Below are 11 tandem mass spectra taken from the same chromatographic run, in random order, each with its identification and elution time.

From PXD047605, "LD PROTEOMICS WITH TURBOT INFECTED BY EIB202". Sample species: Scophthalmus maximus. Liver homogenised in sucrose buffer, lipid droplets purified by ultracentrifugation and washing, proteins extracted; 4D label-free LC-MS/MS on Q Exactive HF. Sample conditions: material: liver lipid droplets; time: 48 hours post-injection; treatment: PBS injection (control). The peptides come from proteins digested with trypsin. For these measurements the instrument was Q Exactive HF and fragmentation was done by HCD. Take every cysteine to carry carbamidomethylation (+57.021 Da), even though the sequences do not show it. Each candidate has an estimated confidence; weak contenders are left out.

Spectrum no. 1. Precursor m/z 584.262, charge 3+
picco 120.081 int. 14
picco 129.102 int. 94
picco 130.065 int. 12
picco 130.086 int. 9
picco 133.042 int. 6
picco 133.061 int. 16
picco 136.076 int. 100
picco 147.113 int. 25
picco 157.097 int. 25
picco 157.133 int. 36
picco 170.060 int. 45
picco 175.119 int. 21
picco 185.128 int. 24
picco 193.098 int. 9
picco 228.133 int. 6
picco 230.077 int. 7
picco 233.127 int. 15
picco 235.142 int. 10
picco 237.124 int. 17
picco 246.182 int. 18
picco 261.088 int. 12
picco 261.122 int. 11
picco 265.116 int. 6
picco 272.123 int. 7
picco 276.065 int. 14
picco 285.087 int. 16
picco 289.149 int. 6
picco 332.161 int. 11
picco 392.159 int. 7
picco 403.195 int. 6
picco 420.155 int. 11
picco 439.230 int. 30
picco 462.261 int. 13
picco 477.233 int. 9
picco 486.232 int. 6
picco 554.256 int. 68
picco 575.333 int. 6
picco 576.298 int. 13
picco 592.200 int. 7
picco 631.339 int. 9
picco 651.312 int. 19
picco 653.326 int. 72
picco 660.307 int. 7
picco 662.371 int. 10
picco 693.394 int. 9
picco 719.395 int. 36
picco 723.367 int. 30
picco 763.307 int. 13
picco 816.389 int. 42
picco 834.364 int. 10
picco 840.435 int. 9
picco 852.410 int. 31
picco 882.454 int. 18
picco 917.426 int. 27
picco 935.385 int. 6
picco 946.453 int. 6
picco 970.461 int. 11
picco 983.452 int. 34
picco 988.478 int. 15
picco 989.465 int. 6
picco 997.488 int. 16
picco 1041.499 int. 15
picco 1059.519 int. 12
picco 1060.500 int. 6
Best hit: GVDCPYAATYVDTYR
Est. probability: 0.99
Fragment assignments:
* 129.102 = a2
* 133.042 = imm(C(cam))
* 136.076 = imm(Y)
* 157.097 = b2
* 175.119 = y1
* 233.127 = int(PY-28)
* 237.124 = int(TY-28)
* 261.122 = int(PY)
* 265.116 = int(TY)
* 272.123 = b3
* 276.065 = int(DC)
* 332.161 = int(PYA)
* 403.195 = int(PYAA)
* 439.230 = y3
* 486.232 = y8-17(2+)
* 554.256 = y4
* 651.312 = y11-18(2+)
* 653.326 = y5
* 763.307 = b7
* 816.389 = y6
* 935.385 = b9
* 970.461 = y8-18
* 988.478 = y8
* 1041.499 = y9-18
* 1059.519 = y9
Further peaks fit a co-eluting peptide: ALMEFVENSK, charge 2, m/z 584.29; its peaks: y1 147.113, b2 185.128, y4 477.233, y5 576.298, y6 723.367, y7 852.410, y8 983.452
Recorded at 35.0 min

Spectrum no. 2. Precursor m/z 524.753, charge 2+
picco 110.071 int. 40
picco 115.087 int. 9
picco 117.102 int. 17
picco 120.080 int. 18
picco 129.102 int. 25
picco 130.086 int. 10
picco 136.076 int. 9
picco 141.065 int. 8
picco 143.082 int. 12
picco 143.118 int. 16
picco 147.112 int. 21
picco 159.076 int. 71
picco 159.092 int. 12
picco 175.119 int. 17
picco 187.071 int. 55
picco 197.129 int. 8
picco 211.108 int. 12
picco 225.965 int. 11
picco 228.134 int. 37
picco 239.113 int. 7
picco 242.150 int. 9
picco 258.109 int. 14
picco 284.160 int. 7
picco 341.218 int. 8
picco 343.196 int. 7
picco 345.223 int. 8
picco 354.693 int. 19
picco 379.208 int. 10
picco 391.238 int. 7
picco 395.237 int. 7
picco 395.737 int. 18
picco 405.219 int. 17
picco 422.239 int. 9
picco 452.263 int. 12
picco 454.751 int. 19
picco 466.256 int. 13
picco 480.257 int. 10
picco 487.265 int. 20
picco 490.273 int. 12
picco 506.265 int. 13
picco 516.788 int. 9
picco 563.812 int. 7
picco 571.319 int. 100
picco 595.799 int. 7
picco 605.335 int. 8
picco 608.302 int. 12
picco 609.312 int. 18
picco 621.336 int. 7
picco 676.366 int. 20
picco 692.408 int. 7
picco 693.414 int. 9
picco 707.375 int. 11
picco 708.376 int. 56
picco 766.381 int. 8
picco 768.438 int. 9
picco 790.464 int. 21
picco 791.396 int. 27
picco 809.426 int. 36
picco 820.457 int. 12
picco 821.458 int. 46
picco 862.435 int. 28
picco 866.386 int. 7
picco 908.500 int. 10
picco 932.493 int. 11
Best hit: DAADAVDLMK
Est. probability: 0.99
Fragment assignments:
* 129.102 = y1-18
* 130.086 = y1-17
* 147.112 = y1
* 159.076 = a2
* 187.071 = b2
* 258.109 = b3
* 391.238 = y3
* 506.265 = y4
* 605.335 = y5
* 676.366 = y6
* 791.396 = y7
* 862.435 = y8
Further peaks fit a co-eluting peptide: VQLVADGAFK, charge 2, m/z 524.30; its peaks: b2 228.134, b3 341.218, y4 422.239, y6 608.302, y7 707.375, y8 820.457
Recorded at 30.3 min

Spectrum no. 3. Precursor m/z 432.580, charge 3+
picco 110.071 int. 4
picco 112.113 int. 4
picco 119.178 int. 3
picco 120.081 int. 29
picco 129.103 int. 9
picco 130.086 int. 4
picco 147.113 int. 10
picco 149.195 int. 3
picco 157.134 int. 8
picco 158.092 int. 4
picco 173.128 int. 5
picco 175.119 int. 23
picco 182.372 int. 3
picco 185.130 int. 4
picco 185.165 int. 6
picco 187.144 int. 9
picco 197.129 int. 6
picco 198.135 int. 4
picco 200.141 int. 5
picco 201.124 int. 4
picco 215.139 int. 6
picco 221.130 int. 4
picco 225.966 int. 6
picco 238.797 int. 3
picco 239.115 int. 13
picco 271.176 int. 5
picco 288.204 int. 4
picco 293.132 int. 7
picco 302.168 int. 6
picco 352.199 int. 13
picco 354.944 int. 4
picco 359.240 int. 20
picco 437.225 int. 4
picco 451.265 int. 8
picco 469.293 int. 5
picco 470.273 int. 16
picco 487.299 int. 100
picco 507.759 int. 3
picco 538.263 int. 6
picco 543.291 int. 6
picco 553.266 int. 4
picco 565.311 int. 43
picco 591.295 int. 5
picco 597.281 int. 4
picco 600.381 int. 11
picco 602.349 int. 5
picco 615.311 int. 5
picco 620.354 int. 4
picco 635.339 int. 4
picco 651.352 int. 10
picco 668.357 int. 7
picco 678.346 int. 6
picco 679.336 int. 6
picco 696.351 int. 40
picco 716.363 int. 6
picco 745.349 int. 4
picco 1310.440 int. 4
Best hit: THLVNMIQAIR
Est. probability: 0.99
Fragment assignments:
* 110.071 = imm(H)
* 157.134 = int(AI-28)
* 158.092 = y1-17
* 175.119 = y1
* 185.130 = int(AI)
* 239.115 = b2
* 271.176 = y2-17
* 288.204 = y2
* 352.199 = b3
* 359.240 = y3
* 451.265 = b4
* 470.273 = y4-17
* 487.299 = y4
* 565.311 = b5
* 600.381 = y5
* 668.357 = a6
* 678.346 = b6-18
* 696.351 = b6
Recorded at 35.5 min

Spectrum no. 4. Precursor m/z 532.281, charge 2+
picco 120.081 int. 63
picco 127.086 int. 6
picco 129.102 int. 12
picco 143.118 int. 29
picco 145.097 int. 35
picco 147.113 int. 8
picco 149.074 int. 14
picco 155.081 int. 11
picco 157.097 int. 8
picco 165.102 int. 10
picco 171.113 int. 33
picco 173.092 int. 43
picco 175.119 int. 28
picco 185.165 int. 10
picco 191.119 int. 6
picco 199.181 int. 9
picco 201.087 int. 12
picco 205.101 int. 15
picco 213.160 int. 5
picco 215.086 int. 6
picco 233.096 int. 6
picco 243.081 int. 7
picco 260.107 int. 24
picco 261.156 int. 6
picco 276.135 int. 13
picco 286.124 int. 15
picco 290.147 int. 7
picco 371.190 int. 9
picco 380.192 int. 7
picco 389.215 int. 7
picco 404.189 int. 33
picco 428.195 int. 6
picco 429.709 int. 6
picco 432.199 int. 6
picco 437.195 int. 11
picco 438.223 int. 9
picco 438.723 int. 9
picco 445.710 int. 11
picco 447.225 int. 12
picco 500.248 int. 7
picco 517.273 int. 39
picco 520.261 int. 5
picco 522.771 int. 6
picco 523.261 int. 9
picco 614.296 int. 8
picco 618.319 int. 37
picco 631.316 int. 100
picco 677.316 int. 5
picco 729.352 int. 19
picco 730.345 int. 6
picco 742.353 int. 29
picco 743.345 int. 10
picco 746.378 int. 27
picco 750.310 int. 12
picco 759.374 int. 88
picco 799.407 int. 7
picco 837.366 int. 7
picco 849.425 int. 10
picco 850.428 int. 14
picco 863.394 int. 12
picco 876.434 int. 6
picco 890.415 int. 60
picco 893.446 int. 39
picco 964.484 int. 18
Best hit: VAFQTQQNK
Est. probability: 0.99
Fragment assignments:
* 120.081 = imm(F)
* 129.102 = y1-18
* 143.118 = a2
* 147.113 = y1
* 171.113 = b2
* 261.156 = y2
* 389.215 = y3
* 438.223 = y7-18(2+)
* 438.723 = y7-18(2+)+i
* 447.225 = y7(2+)
* 500.248 = y4-17
* 517.273 = y4
* 618.319 = y5
* 729.352 = y6-17
* 746.378 = y6
* 893.446 = y7
* 964.484 = y8
Further peaks fit a co-eluting peptide: ATMQNLNDR, charge 2, m/z 531.75; its peaks: b2 173.092, y1 175.119, y2 290.147, y3 404.189, y5 631.316, y6 759.374, y7 890.415
Recorded at 7.2 min

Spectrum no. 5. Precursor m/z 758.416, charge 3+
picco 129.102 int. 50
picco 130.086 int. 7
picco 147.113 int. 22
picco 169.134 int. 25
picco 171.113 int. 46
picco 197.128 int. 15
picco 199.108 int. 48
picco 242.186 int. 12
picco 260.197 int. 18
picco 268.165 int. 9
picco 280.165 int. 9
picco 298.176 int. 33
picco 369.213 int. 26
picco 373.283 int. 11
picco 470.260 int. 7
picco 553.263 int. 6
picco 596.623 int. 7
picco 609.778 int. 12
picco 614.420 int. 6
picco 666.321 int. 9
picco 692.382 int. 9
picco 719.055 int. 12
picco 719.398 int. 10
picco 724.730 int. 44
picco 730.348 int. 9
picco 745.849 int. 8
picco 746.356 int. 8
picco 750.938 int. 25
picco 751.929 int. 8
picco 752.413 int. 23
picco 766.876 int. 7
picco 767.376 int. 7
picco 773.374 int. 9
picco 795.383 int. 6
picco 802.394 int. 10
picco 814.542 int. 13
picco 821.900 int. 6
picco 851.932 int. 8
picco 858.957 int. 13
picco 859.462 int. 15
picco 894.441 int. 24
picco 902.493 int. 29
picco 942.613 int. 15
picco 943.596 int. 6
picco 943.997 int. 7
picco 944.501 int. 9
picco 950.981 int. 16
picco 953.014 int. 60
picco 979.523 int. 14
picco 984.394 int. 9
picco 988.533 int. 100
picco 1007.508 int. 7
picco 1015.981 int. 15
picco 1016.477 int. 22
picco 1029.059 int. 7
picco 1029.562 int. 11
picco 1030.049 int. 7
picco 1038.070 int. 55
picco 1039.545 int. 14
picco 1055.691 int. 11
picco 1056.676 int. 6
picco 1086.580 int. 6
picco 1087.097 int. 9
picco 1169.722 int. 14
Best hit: TPVATSTDHGHNLQTVQLLIK
Est. probability: 0.99
Fragment assignments:
* 129.102 = y1-18
* 130.086 = y1-17
* 147.113 = y1
* 169.134 = int(PV-28)
* 171.113 = a2
* 197.128 = int(PV)
* 199.108 = b2
* 242.186 = y2-18
* 260.197 = y2
* 268.165 = int(PVA)
* 280.165 = b3-18
* 298.176 = b3
* 369.213 = b4
* 373.283 = y3
* 470.260 = b5
* 609.778 = b12(2+)
* 614.420 = y5
* 666.321 = b13(2+)
* 692.382 = y19(3+)
* 724.730 = y20(3+)
* 730.348 = b14(2+)
* 750.938 = y13(2+)
* 752.413 = precursor-18(3+)
* 773.374 = b8
* 814.542 = y7
* 821.900 = b16-17(2+)
* 894.441 = b17(2+)
* 902.493 = y16(2+)
* 942.613 = y8
* 943.997 = y17-18(2+)
* 944.501 = y17-17(2+)
* 950.981 = b18(2+)
* 953.014 = y17(2+)
* 979.523 = y18-18(2+)
* 988.533 = y18(2+)
* 1007.508 = b19(2+)
* 1029.059 = y19-18(2+)
* 1029.562 = y19-17(2+)
* 1038.070 = y19(2+)
* 1055.691 = y9
* 1086.580 = y20(2+)
* 1169.722 = y10
Recorded at 35.7 min

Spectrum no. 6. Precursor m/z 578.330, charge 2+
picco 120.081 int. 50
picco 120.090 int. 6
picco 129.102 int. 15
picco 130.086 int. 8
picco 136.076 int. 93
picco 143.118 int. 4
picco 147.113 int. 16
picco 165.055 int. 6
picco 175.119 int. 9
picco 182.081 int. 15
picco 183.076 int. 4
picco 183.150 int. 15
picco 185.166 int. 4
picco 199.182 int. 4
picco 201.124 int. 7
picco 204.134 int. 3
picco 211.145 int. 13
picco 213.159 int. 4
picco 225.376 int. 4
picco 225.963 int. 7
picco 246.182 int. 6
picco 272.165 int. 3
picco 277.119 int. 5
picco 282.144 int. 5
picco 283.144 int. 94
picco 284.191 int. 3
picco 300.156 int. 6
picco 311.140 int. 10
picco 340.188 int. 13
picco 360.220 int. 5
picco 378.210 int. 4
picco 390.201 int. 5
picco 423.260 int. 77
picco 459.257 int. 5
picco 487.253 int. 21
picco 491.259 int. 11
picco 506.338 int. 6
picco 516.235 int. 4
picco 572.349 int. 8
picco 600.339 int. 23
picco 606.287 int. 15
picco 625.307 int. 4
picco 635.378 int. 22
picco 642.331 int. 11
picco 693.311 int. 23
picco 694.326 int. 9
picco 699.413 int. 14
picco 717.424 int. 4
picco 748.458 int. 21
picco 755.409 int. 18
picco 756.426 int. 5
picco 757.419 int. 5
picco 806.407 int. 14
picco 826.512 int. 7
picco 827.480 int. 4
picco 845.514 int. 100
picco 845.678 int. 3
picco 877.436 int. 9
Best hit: YFPLEFLVK
Est. probability: 0.90
Fragment assignments:
* 120.081 = imm(F)
* 129.102 = y1-18
* 130.086 = y1-17
* 136.076 = imm(Y)
* 147.113 = y1
* 183.150 = int(PL-28)
* 185.166 = int(LV-28)
* 211.145 = int(PL)
* 213.159 = int(LV)
* 246.182 = y2
* 277.119 = int(EF)
* 283.144 = a2
* 311.140 = b2
* 340.188 = int(PLE)
* 390.201 = int(LEF)
* 423.260 = y7(2+)
* 487.253 = int(FPLE)
* 506.338 = y4
* 600.339 = int(PLEFL)
* 635.378 = y5
* 699.413 = int(PLEFLV)
* 748.458 = y6
* 845.514 = y7
Further peaks fit a co-eluting peptide: M[Oxidation]NPLGLIVALSDSGTAR, charge 3, m/z 577.64; its peaks: y1 175.119, y5 491.259, y6 606.287, b6 642.331, b7 755.409, y8 806.407, y9 877.436
Recorded at 76.8 min

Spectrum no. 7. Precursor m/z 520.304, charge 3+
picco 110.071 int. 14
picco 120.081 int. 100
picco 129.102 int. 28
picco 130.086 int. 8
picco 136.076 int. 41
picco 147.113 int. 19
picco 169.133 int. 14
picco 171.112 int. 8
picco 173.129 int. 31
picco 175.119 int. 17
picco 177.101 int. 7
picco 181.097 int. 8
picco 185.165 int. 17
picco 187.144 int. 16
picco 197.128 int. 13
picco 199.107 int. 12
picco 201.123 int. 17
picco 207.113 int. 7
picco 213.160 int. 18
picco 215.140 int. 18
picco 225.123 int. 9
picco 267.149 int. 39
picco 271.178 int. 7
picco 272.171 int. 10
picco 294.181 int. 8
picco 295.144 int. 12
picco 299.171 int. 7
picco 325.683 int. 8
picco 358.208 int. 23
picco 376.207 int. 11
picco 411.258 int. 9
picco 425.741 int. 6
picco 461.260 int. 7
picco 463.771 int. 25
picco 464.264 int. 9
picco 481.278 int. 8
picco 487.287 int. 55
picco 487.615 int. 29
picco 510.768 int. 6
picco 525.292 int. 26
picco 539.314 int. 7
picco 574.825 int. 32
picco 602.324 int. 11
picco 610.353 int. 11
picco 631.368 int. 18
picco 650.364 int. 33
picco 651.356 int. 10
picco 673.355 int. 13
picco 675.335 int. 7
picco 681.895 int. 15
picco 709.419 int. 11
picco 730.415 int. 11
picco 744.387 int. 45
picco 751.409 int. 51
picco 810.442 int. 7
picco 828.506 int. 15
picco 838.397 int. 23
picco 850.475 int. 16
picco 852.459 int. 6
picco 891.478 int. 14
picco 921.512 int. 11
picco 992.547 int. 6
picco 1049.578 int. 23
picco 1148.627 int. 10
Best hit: VPTLVGAAVTYSKPR
Est. probability: 0.99
Fragment assignments:
* 136.076 = imm(Y)
* 169.133 = a2
* 175.119 = y1
* 197.128 = b2
* 272.171 = y2
* 299.171 = int(VGAA)
* 325.683 = y5(2+)
* 376.207 = y6(2+)
* 411.258 = b4
* 425.741 = y7(2+)
* 461.260 = y8(2+)
* 525.292 = y10(2+)
* 539.314 = int(PTLVGA)
* 574.825 = y11(2+)
* 631.368 = y12(2+)
* 650.364 = y5
* 681.895 = y13(2+)
* 709.419 = b8
* 730.415 = y14(2+)
* 751.409 = y6
* 850.475 = y7
* 921.512 = y8
* 992.547 = y9
* 1049.578 = y10
* 1148.627 = y11
Recorded at 33.2 min

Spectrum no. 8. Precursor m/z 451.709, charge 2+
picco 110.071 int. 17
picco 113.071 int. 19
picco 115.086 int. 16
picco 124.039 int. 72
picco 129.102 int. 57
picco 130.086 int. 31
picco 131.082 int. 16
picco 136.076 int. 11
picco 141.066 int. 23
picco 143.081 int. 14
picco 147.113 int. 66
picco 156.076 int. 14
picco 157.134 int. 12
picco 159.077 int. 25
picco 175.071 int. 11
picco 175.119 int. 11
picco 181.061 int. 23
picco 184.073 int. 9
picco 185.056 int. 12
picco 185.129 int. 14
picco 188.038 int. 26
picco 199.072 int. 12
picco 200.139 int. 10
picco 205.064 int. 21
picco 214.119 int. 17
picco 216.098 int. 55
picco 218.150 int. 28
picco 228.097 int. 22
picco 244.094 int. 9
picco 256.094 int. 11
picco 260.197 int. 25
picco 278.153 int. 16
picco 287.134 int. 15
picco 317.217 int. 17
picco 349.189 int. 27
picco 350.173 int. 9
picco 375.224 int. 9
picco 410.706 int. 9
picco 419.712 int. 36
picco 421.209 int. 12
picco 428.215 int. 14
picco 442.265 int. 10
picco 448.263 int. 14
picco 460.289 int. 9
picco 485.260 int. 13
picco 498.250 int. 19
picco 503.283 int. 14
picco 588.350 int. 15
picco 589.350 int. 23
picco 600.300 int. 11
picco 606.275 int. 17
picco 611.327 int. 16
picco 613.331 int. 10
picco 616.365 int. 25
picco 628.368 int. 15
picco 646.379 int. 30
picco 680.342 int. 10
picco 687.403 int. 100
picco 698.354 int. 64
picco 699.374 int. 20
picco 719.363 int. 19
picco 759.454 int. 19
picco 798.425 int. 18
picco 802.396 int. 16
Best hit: GM[Oxidation]SYVAMK
Est. probability: 0.99
Fragment assignments:
* 129.102 = y1-18
* 130.086 = y1-17
* 136.076 = imm(Y)
* 141.066 = b2-64
* 147.113 = y1
* 205.064 = b2
* 228.097 = b3-64
* 278.153 = y2
* 349.189 = y3
* 350.173 = int(SYV)
* 419.712 = precursor-64(2+)
* 421.209 = int(SYVA)
* 448.263 = y4
* 611.327 = y5
* 680.342 = y6-18
* 698.354 = y6
Further peaks fit a co-eluting peptide: SQAIQDLK, charge 2, m/z 451.75; its peaks: b2 216.098, y2 260.197, b3 287.134, y3 375.224, y4 503.283, y5 616.365, y6 687.403
Recorded at 9.5 min

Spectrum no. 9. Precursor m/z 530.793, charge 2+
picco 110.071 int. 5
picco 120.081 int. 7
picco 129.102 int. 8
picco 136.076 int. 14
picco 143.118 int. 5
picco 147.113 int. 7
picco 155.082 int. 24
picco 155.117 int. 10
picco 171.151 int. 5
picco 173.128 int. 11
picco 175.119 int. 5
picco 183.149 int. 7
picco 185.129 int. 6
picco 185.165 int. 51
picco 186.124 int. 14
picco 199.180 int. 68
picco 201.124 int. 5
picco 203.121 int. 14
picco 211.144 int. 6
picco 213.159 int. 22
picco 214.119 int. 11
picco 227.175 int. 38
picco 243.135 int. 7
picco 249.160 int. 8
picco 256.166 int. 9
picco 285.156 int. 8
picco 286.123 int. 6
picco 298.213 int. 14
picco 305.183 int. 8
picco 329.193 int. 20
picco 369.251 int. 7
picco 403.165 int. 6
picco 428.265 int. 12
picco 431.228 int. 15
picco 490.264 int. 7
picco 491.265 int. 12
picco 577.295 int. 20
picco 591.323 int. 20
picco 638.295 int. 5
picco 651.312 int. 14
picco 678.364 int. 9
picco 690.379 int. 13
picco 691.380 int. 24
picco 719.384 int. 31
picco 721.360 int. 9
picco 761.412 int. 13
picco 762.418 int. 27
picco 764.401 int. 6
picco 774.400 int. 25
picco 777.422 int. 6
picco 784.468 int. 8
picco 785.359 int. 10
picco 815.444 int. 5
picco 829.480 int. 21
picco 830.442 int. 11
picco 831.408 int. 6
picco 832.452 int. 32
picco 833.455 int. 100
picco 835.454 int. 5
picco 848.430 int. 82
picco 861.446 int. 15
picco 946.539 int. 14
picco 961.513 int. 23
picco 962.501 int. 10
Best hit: VLEQYVGPR
Est. probability: 0.99
Fragment assignments:
* 136.076 = imm(Y)
* 175.119 = y1
* 185.165 = a2
* 213.159 = b2
* 329.193 = y3
* 428.265 = y4
* 591.323 = y5
* 719.384 = y6
* 831.408 = y7-17
* 848.430 = y7
* 961.513 = y8
Further peaks fit a co-eluting peptide: ILAALSGQASK, charge 2, m/z 529.81; its peaks: y1 147.113, b2 227.175, b3 298.213, y3 305.183, b4 369.251, y5 490.264, y6 577.295, y7 690.379, y8 761.412, y9 832.452
Recorded at 19.7 min

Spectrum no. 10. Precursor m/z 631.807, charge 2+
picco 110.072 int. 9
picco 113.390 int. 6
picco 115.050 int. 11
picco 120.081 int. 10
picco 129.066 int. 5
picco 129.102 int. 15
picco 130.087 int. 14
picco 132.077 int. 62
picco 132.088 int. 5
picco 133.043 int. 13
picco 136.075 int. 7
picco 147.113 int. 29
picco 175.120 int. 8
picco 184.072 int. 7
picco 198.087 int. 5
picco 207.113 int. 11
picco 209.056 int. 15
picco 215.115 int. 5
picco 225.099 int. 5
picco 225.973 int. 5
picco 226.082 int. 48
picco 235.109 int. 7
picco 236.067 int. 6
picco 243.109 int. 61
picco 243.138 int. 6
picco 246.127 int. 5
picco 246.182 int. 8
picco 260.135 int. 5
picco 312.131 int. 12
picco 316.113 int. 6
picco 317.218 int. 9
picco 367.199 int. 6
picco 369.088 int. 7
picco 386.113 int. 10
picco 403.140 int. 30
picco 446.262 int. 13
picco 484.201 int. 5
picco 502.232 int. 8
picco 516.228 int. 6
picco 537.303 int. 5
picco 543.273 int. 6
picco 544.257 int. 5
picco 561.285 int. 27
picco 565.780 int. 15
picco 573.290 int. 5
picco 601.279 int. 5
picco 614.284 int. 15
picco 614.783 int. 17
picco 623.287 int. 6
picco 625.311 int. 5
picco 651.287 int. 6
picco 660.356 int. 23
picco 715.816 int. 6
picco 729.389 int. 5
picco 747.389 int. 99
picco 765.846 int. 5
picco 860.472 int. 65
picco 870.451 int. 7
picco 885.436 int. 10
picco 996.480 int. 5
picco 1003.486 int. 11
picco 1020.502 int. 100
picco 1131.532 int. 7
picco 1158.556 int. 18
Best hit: NQCLSVDEAVK
Est. probability: 0.99
Fragment assignments:
* 129.102 = y1-18
* 130.087 = y1-17
* 133.043 = imm(C(cam))
* 147.113 = y1
* 215.115 = a2
* 225.099 = b2-18
* 226.082 = b2-17
* 243.109 = b2
* 246.182 = y2
* 316.113 = int(DEA)
* 317.218 = y3
* 386.113 = b3-17
* 403.140 = b3
* 446.262 = y4
* 516.228 = b4
* 543.273 = y5-18
* 544.257 = y5-17
* 561.285 = y5
* 565.780 = y10-18(2+)
* 623.287 = precursor-17(2+)
* 660.356 = y6
* 747.389 = y7
* 860.472 = y8
* 1003.486 = y9-17
* 1020.502 = y9
* 1131.532 = y10-17
Recorded at 17.0 min

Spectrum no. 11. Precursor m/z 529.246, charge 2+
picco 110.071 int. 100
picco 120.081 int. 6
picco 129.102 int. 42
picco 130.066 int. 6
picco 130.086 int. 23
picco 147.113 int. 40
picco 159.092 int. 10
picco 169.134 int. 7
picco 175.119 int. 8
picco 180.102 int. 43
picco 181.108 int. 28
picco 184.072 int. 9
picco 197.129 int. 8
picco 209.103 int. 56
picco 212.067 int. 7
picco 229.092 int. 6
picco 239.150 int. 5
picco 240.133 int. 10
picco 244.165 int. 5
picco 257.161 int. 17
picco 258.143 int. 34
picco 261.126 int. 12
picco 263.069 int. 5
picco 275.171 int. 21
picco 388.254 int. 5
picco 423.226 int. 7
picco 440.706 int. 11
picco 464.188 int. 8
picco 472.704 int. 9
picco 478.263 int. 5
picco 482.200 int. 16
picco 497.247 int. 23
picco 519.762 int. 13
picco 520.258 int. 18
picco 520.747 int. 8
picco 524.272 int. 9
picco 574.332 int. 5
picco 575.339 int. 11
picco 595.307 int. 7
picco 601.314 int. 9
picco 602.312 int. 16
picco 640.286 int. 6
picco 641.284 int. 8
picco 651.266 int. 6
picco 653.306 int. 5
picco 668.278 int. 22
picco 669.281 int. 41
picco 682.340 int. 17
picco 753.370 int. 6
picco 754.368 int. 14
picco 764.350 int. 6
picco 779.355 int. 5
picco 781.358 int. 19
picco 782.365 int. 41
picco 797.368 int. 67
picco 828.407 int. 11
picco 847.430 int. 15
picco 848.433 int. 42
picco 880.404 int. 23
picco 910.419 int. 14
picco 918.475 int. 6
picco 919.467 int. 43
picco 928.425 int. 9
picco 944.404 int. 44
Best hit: IM[Oxidation]DSATFEK
Est. probability: 0.99
Fragment assignments:
* 120.081 = imm(F)
* 129.102 = y1-18
* 130.086 = y1-17
* 147.113 = y1
* 197.129 = b2-64
* 258.143 = y2-18
* 261.126 = b2
* 423.226 = y3
* 440.706 = y8-64(2+)
* 464.188 = y8-17(2+)
* 472.704 = y8(2+)
* 497.247 = precursor-64(2+)
* 524.272 = y4
* 595.307 = y5
* 682.340 = y6
* 779.355 = y7-18
* 797.368 = y7
* 880.404 = y8-64
* 944.404 = y8
Further peaks fit a co-eluting peptide: HAGTDWIQK, charge 2, m/z 528.27; its peaks: b2 209.103, y2 275.171, y3 388.254, b5 482.200, y4 574.332, b6 668.278, b7 781.358, y7 847.430
Recorded at 9.7 min